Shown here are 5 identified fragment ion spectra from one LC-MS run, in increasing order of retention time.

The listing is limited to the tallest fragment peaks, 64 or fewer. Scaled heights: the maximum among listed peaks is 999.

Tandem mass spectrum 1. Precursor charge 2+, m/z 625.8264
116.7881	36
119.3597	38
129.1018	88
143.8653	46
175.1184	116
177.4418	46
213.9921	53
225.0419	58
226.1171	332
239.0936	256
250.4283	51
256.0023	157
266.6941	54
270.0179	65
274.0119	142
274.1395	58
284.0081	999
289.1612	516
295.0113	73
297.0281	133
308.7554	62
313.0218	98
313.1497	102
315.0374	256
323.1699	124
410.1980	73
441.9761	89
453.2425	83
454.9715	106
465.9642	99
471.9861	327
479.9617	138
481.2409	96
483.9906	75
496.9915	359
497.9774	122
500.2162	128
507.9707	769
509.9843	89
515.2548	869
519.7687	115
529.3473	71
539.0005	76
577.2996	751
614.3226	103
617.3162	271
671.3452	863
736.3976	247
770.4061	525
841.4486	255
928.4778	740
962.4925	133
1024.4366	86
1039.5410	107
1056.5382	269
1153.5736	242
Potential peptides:
#1 PPQSAVGVPENR: 99%
Mass error: -2.6 ppm | Source protein: Checkpoint protein HUS1B (HUS1B, Q8NHY5) | Protein positions: 210-221 | Species: Homo sapiens
Peak identities: 175.12 [y1], 226.12 [PQ internal], 289.16 [y2], 313.15 [PQS internal], 323.17 [b3], 410.20 [b4], 453.24 [a5], 481.24 [b5], 515.25 [y4], 519.77 [y10-18(2+)], 577.30 [y11(2+)], 614.32 [y5], 617.32 [parent-17(2+)], 671.35 [y6], 736.40 [b8], 770.41 [y7], 841.45 [y8], 928.48 [y9], 962.49 [b10], 1056.54 [y10]

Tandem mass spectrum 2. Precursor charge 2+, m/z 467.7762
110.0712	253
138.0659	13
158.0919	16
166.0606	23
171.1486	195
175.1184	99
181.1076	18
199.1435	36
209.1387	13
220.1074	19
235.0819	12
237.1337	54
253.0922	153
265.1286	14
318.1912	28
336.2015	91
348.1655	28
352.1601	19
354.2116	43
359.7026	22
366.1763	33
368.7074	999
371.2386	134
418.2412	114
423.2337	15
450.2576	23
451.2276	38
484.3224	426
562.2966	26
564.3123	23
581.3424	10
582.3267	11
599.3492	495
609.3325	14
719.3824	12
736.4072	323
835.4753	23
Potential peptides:
#1 VVHDLPVR: 99%
Mass error: -1.9 ppm | Source protein: Checkpoint protein HUS1B (HUS1B, Q8NHY5) | Protein positions: 128-135 | Species: Homo sapiens
Peak identities: 110.07 [H immonium], 158.09 [y1-17], 171.15 [a2], 175.12 [y1], 199.14 [b2], 209.14 [VH-28 internal], 237.13 [VH internal], 253.09 [HD internal], 318.19 [b3-18], 336.20 [b3], 352.16 [VHD internal], 354.21 [y3-17], 359.70 [y6-18(2+)], 366.18 [HDL internal], 368.71 [y6(2+)], 371.24 [y3], 418.24 [y7(2+)], 423.23 [a4], 451.23 [b4], 484.32 [y4], 564.31 [b5], 581.34 [y5-18], 582.33 [y5-17], 599.35 [y5], 719.38 [y6-17], 736.41 [y6], 835.48 [y7]

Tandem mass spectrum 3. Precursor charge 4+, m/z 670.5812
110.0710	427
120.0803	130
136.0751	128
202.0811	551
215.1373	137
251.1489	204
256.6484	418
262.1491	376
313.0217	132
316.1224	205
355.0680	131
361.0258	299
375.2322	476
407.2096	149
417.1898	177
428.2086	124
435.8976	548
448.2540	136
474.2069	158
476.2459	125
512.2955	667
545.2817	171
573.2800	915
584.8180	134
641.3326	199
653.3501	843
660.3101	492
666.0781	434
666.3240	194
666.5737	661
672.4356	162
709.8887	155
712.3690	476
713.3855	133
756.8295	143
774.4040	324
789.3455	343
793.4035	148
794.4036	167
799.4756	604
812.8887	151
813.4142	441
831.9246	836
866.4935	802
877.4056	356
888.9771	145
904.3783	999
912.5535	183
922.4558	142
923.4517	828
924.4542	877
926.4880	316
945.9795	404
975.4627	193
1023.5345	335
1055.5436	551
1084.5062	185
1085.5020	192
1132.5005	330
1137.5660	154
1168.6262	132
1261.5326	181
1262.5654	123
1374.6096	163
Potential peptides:
#1 RMEGVSEDLDEIHLELTAEHLSR: 99%
Mass error: -0.5 ppm | Source protein: Checkpoint protein HUS1B (HUS1B, Q8NHY5) | Protein positions: 67-89 | Species: Homo sapiens
Peak identities: 110.07 [H immonium], 215.14 [LT internal], 251.15 [IH internal], 256.65 [y4(2+)], 262.15 [y2], 375.23 [y3], 407.21 [y7(2+)], 417.19 [b3], 435.90 [y11(3+)], 474.21 [b4], 512.30 [y4], 545.28 [a5], 573.28 [b5], 584.82 [y10(2+)], 641.33 [y5], 653.35 [y11(2+)], 660.31 [b6], 666.08 [parent-18(4+)], 666.32 [parent-17(4+)], 709.89 [y12(2+)], 712.37 [y6], 774.40 [y13(2+)], 789.35 [b7], 812.89 [b14(2+)], 813.41 [y7], 831.92 [y14(2+)], 877.41 [b15(2+)], 904.38 [b8], 926.49 [y8], 945.98 [y16(2+)], 975.46 [b17-18(2+)], 1055.54 [y9], 1084.51 [b19(2+)], 1132.50 [b10], 1168.63 [y10], 1261.53 [b11], 1374.61 [b12]

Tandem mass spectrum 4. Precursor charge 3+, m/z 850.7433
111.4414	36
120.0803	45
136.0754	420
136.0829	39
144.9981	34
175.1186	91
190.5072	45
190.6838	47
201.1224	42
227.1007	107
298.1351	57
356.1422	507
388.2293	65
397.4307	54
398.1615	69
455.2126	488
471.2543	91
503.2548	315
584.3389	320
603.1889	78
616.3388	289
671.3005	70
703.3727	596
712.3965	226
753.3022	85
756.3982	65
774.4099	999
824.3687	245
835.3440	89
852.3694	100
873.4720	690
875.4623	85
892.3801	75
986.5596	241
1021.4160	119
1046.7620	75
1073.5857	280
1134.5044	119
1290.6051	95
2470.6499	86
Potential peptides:
#1 LTQQIQDEDDQYSLVASLDNVR: 99%
Mass error: -6.5 ppm | Source protein: Cell cycle checkpoint protein RAD1 (RAD1, O60671) | Protein positions: 4-25 | Species: Homo sapiens
Peak identities: 136.08 [Y immonium], 175.12 [y1], 201.12 [SL internal], 388.23 [y3], 471.25 [b4], 503.25 [y4], 584.34 [b5], 616.34 [y5], 703.37 [y6], 712.40 [b6], 756.40 [y7-18], 774.41 [y7], 873.47 [y8], 986.56 [y9], 1073.59 [y10]

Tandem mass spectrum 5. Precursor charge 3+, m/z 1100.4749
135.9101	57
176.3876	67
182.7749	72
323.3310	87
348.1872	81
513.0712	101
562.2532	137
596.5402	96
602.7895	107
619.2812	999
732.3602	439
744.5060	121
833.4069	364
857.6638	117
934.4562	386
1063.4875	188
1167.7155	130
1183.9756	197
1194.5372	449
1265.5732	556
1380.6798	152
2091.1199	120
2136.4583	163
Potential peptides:
#1 STPHPDDFANDDIDSYMIAMETTIGNEGSR: 90%
Mass error: -0.1 ppm | Source protein: Cell cycle checkpoint control protein RAD9A (RAD9A, Q99638) | Protein positions: 291-320 | Species: Homo sapiens
Peak identities: 562.25 [y5], 619.28 [y6], 732.36 [y7], 833.41 [y8], 934.46 [y9], 1063.49 [y10], 1194.54 [y11], 1265.57 [y12]

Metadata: The specimen is from Homo sapiens. Note that fragmentation was by HCD.